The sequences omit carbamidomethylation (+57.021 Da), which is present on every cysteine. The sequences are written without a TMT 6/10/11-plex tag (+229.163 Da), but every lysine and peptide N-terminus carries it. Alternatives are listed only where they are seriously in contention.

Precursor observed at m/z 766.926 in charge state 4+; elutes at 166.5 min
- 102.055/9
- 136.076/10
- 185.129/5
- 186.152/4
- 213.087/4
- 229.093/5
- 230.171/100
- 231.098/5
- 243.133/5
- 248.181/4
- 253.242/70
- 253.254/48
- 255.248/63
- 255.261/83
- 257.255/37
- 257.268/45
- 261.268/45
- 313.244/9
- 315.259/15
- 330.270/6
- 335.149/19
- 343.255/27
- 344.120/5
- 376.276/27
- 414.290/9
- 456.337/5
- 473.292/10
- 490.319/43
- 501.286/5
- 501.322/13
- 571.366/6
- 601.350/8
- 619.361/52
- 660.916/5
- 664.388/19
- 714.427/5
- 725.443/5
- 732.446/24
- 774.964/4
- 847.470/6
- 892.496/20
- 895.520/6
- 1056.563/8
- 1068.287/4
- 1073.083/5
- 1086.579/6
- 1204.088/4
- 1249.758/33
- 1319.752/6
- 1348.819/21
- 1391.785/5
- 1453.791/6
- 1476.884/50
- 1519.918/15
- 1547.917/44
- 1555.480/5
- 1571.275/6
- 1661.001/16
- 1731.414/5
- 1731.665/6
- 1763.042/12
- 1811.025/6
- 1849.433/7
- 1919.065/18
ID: LASYLDKVQALEEANNDLENK (confidence 99%)
Bond coverage: 17 of 20
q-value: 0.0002
From protein: Keratin, type I cytoskeletal 9 (KRT9, P35527)
Position in protein: 164-184
Residues whose order the peaks leave open: L5-D6, A14-N16
Peak annotations:
| m/z | ion |
|---|---|
| 102.055 | imm. E |
| 136.076 | imm. Y |
| 185.129 | int. AL |
| 229.093 | int. NN |
| 230.171 | whole tag |
| 243.133 | int. LE |
| 315.259 | a1+ |
| 343.255 | b1+ |
| 344.120 | int. NND |
| 376.276 | y1+ |
| 414.290 | b2+ |
| 473.292 | y2-NH3+ |
| 490.319 | y2+ |
| 501.322 | b3+ |
| 601.350 | y3-H2O+ |
| 619.361 | y3+ |
| 664.388 | b4+ |
| 714.427 | y4-H2O+ |
| 732.446 | y4+ |
| 847.470 | y5+ |
| 892.496 | b6+ |
| 895.520 | b12++ |
| 1249.758 | b7+ |
| 1348.819 | b8+ |
| 1476.884 | b9+ |
| 1519.918 | a10+ |
| 1547.917 | b10+ |
| 1661.001 | b11+ |
| 1919.065 | b13+ |

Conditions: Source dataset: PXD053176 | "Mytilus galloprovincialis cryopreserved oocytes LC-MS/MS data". The sample material stems from Mytilus galloprovincialis. Sample conditions: material: oocytes; multiplexed conditions: seawater control, DMSO 1.5 M, ethylene glycol 1.5 M, each cryoprotectant with flash freezing or monitored slow freezing; fraction: 6. For digestion, trypsin was used. The instrument in this experiment was LTQ Orbitrap Elite.